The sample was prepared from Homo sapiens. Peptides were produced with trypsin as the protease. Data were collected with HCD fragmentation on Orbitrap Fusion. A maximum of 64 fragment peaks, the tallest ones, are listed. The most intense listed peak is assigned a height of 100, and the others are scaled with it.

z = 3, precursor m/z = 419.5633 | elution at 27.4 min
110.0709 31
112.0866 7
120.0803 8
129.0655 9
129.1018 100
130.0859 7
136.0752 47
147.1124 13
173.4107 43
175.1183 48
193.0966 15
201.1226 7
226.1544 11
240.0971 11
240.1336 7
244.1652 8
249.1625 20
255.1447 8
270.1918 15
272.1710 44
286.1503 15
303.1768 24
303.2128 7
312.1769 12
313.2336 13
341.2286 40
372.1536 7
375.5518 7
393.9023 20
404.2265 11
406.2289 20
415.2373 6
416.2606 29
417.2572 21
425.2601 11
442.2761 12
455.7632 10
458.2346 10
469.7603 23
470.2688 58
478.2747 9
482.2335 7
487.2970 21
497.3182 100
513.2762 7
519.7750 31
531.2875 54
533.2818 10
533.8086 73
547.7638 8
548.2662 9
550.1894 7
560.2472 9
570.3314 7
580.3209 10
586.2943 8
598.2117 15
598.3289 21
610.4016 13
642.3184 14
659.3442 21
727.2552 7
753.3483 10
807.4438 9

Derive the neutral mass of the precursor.
Applying (m/z − 1.00728) × 3 yields 1255.668 Da.

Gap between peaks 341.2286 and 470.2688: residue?
A gap of 129.0402 fits glutamate (E), residue mass 129.0426.

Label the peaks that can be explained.
175.1183 y1 | 303.1768 y2 | 416.2606 y3 | 531.2875 y4 | 659.3442 y5 | 270.1918 b2 | 341.2286 b3 | 470.2688 b4 | 598.3289 b5 | 286.1503 y2-NH3 | 513.2762 y4-H2O | 642.3184 y5-NH3 | 580.3209 b5-H2O | 313.2336 a3 | 442.2761 a4 | 570.3314 a5 | 112.0866 imm R-NH3

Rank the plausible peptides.
RLAEQQDLQR (high)

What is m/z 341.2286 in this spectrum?
m/z 341.2286 is labelled b3, which refers to the first 3 residues (RLA), charge 1+.

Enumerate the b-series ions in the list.
b2, b3, b4 and b5.

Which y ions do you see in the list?
y1, y2, y3, y4 and y5.

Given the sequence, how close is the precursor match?
Compared with the calculated m/z (419.5617), the error amounts to +3.8 ppm.